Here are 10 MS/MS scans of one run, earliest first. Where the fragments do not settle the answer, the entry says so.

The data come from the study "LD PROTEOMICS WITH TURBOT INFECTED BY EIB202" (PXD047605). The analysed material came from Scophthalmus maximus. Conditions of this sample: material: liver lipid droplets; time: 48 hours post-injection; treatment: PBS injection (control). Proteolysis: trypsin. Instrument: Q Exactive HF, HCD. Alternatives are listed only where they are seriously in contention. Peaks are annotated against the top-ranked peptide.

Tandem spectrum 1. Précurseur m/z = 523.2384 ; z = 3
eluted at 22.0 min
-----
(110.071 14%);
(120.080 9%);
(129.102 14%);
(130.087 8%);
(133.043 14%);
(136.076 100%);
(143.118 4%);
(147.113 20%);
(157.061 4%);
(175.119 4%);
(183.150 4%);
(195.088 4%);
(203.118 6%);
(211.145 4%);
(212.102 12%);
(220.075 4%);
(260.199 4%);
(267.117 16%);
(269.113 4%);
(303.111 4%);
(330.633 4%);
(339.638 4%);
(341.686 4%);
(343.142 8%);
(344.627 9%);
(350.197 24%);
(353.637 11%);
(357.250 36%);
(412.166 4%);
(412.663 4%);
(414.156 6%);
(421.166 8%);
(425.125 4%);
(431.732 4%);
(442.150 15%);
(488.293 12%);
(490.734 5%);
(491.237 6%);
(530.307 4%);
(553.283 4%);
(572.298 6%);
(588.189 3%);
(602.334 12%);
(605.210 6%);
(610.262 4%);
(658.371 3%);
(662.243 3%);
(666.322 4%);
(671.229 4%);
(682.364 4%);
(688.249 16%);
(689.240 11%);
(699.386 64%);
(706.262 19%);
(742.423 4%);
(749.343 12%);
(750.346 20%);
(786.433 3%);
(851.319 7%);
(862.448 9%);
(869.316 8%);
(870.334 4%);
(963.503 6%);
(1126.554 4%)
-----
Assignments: 110.071 immonium H; 129.102 y1-H2O+; 130.087 y1-NH3+; 133.043 a1+; 136.076 immonium Y; 147.113 y1+; 183.150 internal PL-CO; 195.088 internal GH; 211.145 internal PL; 212.102 internal PN; 220.075 a2+; 260.199 y2+; 303.111 b5++; 341.686 y6-NH3++; 343.142 internal PNM; 344.627 b6-H2O++; 350.197 y6++; 353.637 b6++; 357.250 y3+; 414.156 a4+; 431.732 y7++; 442.150 b4+; 488.293 y4+; 553.283 internal PNMPL; 602.334 y5+; 605.210 b5+; 682.364 y6-NH3+; 688.249 b6-H2O+; 699.386 y6+; 706.262 b6+; 851.319 b7-H2O+; 862.448 y7+; 869.316 b7+; 963.503 y8+; 1126.554 y9+
Possible peptides:
#1 C[+57.0215]SGHYTYPNMPLK [99%]

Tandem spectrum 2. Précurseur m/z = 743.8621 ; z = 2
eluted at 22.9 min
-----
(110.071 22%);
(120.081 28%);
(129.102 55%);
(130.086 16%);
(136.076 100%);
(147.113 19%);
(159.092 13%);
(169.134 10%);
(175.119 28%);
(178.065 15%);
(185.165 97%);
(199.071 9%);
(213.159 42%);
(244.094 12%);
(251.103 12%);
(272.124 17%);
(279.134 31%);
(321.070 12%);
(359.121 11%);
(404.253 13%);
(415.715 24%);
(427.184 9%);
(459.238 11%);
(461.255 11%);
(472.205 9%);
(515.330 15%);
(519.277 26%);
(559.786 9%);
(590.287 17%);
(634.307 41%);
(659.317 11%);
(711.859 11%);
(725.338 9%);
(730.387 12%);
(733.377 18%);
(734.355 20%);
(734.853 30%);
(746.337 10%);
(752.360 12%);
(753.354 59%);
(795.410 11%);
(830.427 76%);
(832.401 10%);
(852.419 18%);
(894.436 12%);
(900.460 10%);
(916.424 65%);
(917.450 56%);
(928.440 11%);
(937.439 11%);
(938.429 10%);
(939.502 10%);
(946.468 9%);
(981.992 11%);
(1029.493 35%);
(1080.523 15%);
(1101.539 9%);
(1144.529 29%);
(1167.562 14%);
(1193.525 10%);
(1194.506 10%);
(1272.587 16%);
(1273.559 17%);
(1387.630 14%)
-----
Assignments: 136.076 immonium Y; 175.119 y1+; 244.094 internal N[+0.9840]GA; 272.124 b3+; 359.121 internal N[+0.9840]GAD; 461.255 y4+; 590.287 y5+; 734.853 precursor-H2O++; 753.354 y6+; 916.424 y7+; 1029.493 y8+; 1144.529 y9+; 1272.587 y11+; 1387.630 y12+
Possible peptides:
#1 VN[+0.9840]GADLYYEQTGR [85%]

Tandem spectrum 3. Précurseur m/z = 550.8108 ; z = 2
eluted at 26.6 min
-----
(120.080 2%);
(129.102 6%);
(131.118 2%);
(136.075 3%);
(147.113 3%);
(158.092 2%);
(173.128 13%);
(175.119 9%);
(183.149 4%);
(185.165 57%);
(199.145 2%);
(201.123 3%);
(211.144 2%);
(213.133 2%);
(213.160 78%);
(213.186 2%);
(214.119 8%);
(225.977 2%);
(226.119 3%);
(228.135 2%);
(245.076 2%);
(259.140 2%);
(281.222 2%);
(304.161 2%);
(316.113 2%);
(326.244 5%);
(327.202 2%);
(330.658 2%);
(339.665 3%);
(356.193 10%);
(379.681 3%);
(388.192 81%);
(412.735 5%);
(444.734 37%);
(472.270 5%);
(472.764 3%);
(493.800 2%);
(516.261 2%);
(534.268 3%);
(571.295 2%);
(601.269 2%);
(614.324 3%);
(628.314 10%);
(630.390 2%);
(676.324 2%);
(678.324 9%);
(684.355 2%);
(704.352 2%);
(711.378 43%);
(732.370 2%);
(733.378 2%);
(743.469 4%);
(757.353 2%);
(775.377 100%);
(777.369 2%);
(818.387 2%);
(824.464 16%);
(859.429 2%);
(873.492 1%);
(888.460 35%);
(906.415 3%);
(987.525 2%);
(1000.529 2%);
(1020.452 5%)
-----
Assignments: 158.092 y1-NH3+; 175.119 y1+; 183.149 internal LP-CO; 185.165 a2+; 211.144 internal LP; 213.160 b2+; 226.119 internal PQ; 304.161 y2+; 326.244 b3+; 330.658 y5-H2O++; 339.665 y5++; 356.193 y6-CH4SO++; 379.681 y6-NH3++; 388.192 y6++; 412.735 y7-CH4SO++; 444.734 y7++; 601.269 internal PQM[+15.9949]VE; 614.324 y5-CH4SO+; 678.324 y5+; 711.378 y6-CH4SO+; 775.377 y6+; 824.464 y7-CH4SO+; 888.460 y7+; 987.525 y8+
Possible peptides:
#1 LVLPQM[+15.9949]VER [99%]

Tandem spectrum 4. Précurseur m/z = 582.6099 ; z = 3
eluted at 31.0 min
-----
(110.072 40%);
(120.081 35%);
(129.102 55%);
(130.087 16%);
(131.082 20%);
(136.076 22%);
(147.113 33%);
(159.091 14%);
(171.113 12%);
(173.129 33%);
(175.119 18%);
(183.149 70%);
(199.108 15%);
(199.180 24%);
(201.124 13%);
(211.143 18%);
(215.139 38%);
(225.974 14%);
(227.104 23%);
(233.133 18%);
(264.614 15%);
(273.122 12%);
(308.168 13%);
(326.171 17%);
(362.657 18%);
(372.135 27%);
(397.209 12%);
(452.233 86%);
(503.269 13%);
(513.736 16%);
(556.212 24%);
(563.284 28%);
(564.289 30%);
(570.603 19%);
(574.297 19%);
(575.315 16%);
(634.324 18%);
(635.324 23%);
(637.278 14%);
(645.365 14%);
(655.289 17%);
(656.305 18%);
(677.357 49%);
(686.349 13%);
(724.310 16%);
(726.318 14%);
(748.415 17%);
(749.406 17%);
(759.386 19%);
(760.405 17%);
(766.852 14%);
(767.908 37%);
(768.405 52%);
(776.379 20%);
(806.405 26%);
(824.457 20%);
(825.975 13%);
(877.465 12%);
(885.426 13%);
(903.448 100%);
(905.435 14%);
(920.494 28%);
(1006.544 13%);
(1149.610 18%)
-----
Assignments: 129.102 y1-H2O+; 130.087 y1-NH3+; 147.113 y1+; 159.091 immonium W; 372.135 b3+; 452.233 y8++; 556.212 b5+; 637.278 b6-H2O+; 655.289 b6+; 656.305 internal PESWGV; 677.357 y6+; 724.310 b7-H2O+; 806.405 y7+; 903.448 y8+
Possible peptides:
#1 PNC[+57.0215]PSVSTPESWGVTK [90%]

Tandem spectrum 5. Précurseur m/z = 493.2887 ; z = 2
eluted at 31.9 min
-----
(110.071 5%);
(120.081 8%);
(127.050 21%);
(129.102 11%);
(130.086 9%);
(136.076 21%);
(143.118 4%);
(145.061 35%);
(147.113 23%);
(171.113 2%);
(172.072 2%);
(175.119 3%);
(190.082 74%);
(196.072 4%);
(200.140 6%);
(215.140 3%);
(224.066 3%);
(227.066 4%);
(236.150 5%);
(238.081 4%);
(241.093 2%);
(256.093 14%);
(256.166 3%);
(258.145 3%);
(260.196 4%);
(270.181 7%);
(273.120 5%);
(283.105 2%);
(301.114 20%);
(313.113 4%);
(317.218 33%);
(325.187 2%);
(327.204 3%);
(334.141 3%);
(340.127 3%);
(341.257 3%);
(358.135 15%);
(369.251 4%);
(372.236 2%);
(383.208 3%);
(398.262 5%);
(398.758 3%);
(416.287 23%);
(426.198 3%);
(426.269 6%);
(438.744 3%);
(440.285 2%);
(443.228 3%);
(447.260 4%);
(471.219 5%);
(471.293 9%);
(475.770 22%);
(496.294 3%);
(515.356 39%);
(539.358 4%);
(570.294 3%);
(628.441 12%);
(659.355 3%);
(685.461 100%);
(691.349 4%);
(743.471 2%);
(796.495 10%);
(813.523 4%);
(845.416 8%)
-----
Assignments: 129.102 y1-H2O+; 130.086 y1-NH3+; 143.118 internal GI-CO; 145.061 a1+; 147.113 y1+; 171.113 internal GI; 256.166 internal VVG; 260.196 y2+; 270.181 internal GIV; 273.120 a2+; 283.105 b2-H2O+; 301.114 b2+; 317.218 y3+; 340.127 b3-H2O+; 358.135 b3+; 369.251 internal GIVV; 416.287 y4+; 443.228 a4+; 471.219 b4+; 515.356 y5+; 570.294 b5+; 628.441 y6+; 685.461 y7+; 796.495 y8-NH3+; 813.523 y8+
Possible peptides:
#1 [+57.0215]-DQGIVVGIK [85%]
#2 D[+57.0215]QGIVVGIK [5%]

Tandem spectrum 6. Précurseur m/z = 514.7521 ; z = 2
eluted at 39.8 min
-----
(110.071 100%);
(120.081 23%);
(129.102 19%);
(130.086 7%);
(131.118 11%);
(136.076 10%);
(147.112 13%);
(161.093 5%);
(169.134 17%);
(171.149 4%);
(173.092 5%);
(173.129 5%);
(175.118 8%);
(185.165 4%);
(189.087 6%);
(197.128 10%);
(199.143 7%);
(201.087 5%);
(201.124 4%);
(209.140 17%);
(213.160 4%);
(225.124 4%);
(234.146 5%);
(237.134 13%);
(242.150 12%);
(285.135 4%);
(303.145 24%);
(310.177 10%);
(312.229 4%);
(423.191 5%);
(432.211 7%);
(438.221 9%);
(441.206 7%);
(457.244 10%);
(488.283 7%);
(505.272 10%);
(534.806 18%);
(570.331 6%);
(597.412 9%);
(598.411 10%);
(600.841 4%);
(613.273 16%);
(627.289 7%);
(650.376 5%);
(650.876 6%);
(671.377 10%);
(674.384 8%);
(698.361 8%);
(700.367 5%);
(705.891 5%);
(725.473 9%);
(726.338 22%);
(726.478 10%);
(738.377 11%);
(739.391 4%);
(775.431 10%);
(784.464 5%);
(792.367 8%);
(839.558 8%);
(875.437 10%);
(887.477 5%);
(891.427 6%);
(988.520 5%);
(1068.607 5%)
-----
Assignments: 110.071 immonium H; 120.081 immonium F; 209.140 a2+; 237.134 b2+; 285.135 y2-H2O+; 303.145 y2+; 432.211 b7++; 613.273 b5+; 792.367 y6+; 891.427 y7+
Possible peptides:
#1 HVDNFLHF [75%]
#2 VLDEDFYK [5%]

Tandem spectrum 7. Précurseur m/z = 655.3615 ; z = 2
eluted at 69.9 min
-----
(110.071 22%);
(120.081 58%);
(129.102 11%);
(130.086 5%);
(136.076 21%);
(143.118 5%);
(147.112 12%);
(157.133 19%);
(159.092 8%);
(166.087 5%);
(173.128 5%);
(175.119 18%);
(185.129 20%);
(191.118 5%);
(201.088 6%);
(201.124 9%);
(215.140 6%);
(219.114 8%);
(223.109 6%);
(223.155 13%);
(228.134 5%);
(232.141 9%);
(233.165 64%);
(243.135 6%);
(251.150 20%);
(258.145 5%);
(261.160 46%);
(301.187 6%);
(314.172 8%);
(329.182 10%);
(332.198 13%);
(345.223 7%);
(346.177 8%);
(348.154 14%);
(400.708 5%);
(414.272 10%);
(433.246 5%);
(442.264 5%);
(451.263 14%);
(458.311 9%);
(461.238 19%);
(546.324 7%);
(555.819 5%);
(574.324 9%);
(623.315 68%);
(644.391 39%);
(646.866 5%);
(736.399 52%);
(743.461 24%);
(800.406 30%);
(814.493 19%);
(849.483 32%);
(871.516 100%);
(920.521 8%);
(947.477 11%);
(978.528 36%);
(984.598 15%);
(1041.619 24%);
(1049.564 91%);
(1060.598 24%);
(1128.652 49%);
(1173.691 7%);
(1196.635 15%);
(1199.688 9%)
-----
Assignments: 120.081 immonium F; 136.076 immonium Y; 175.119 y1+; 191.118 internal FA-CO; 201.088 internal AE; 215.140 internal EL-CO; 219.114 internal FA; 233.165 a2+; 243.135 internal EL; 261.160 b2+; 314.172 internal AEL; 332.198 b3+; 348.154 internal FAE; 433.246 a4+; 451.263 y3+; 461.238 b4+; 574.324 b5+; 623.315 y5+; 736.399 y6+; 849.483 y7+; 978.528 y8+; 1049.564 y9+; 1196.635 y10+
Possible peptides:
#1 IFAELLGDYIR [99%]

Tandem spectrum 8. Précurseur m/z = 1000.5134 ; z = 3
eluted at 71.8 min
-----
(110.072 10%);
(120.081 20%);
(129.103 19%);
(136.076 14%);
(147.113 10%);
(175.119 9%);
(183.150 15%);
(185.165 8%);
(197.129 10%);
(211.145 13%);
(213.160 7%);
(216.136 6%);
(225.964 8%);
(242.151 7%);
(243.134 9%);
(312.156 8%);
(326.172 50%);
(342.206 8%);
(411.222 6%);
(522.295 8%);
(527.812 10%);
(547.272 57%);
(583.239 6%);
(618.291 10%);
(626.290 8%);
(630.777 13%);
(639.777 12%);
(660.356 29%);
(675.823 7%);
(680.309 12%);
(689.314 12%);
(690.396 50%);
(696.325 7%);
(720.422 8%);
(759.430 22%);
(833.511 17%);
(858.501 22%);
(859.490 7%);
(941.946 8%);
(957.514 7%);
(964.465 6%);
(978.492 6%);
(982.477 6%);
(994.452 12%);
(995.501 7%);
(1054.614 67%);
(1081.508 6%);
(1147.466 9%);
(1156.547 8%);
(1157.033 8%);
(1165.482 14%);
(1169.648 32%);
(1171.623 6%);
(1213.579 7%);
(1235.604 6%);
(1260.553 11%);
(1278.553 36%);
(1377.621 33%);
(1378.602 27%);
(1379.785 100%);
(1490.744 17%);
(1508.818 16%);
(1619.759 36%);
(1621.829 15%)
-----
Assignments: 129.103 y1-H2O+; 147.113 y1+; 183.150 internal PI-CO; 185.165 internal LV-CO; 197.129 internal PV; 211.145 internal PI; 213.160 internal LV; 216.136 b2+; 243.134 internal LE; 312.156 internal DPV; 326.172 internal PID; 342.206 internal VLE; 411.222 internal DPVV; 522.295 internal PIDPV; 527.812 y10++; 547.272 y5+; 583.239 b10++; 618.291 b5+; 630.777 b11-H2O++; 639.777 b11++; 660.356 y6+; 680.309 b12-H2O++; 689.314 b12++; 690.396 y13++; 759.430 y7+; 858.501 y8+; 964.465 b17-NH3++; 1054.614 y10+; 1147.466 b10-H2O+; 1165.482 b10+; 1169.648 y11+; 1260.553 b11-H2O+; 1278.553 b11+; 1377.621 b12+; 1379.785 y13+; 1508.818 y14+; 1619.759 b14+
Possible peptides:
#1 SKEC[+57.0215]LSEDDTLVLEPIDPVVVLPSDTK selected as M+1 [99%]

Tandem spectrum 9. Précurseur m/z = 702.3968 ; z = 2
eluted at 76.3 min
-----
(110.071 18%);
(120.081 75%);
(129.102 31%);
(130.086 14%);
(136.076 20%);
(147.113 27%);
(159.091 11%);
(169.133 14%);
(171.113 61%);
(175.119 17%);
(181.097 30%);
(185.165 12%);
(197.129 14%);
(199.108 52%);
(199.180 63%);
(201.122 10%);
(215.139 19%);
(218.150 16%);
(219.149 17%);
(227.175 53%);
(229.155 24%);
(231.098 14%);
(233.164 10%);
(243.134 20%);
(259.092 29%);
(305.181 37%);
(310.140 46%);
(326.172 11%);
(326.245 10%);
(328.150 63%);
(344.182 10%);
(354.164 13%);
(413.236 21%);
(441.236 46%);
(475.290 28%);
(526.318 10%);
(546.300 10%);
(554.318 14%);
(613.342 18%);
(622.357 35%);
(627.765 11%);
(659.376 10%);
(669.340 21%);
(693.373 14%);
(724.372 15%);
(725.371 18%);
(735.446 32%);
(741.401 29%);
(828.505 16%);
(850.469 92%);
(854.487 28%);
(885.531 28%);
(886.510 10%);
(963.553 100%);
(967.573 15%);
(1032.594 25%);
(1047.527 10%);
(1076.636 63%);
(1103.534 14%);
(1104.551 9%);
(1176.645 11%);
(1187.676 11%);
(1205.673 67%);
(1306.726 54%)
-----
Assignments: 120.081 immonium F; 129.102 y1-H2O+; 130.086 y1-NH3+; 147.113 y1+; 171.113 a2+; 181.097 b2-H2O+; 199.108 b2+; 199.180 internal LL-CO; 201.122 y2-NH3+; 215.139 internal EL-CO; 218.150 y2+; 227.175 internal LL; 231.098 internal TE; 243.134 internal EL; 305.181 y3+; 310.140 b3-H2O+; 326.172 internal TEL-H2O; 328.150 b3+; 344.182 internal TEL; 441.236 b4+; 475.290 y5+; 554.318 b5+; 622.357 y6+; 669.340 b6+; 735.446 y7+; 850.469 y8+; 963.553 y9+; 1076.636 y10+; 1187.676 y11-H2O+; 1205.673 y11+; 1306.726 y12+
Possible peptides:
#1 PTELLDLFGISAK [99%]

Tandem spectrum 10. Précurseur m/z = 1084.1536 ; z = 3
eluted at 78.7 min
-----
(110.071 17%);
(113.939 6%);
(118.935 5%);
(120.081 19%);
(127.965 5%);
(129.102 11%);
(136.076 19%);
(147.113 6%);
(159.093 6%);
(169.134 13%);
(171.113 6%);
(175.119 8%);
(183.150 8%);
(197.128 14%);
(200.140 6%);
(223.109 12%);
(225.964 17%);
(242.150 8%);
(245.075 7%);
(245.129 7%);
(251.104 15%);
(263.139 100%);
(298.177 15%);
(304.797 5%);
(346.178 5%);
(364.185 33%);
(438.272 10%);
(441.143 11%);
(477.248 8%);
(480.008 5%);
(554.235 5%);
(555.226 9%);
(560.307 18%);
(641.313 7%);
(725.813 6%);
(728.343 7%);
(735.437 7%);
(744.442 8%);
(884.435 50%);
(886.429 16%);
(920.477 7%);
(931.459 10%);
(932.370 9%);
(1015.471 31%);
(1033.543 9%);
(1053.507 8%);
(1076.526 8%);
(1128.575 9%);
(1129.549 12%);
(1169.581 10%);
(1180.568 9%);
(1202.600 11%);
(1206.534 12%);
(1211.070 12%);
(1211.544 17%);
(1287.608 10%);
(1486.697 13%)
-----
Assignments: 120.081 immonium F; 129.102 y1-H2O+; 136.076 immonium Y; 147.113 y1+; 223.109 a2+; 242.150 internal IAG; 251.104 b2+; 346.178 b3-H2O+; 364.185 b3+; 477.248 y4+; 884.435 y7+; 932.370 b8+; 1015.471 y8+; 1128.575 y9+; 1486.697 y12+
Possible peptides:
#1 SYLYGSTC[+57.0215]IAGIYDEAN[+0.9840]DQIMPFYQAMK [60%]
#2 SYLYGSTC[+57.0215]IAGIYDEANDQIMPFYQAMK selected as M+1 [15%]
#3 SYLYGSTC[+57.0215]IAGIYDEANDQ[+0.9840]IMPFYQAMK [15%]